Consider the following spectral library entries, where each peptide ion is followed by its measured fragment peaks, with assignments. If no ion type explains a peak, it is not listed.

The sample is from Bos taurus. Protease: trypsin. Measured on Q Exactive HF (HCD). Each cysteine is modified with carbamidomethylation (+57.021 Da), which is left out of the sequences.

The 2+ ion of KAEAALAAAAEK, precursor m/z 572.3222
147.113	100	y1
183.111	33	b2-NH3
200.139	44	b2
258.145	88	y2-H2O
329.179	32	b3
347.190	39	y3
560.298	58	y6
673.383	34	y7
726.409	31	b8
744.425	31	y8
797.442	26	b9
815.458	42	y9
868.479	24	b10
944.486	66	y10
1015.552	80	y11
Assignment confidence: high, 99%

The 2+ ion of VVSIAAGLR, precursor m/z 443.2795
158.092	17	y1-NH3
171.149	27	a2
175.119	100	y1
199.144	11	b2
271.176	65	y2-NH3
345.224	8	y3
416.262	9	y4
487.297	17	y5
600.388	7	y6
687.416	37	y7
Assignment confidence: high, 99%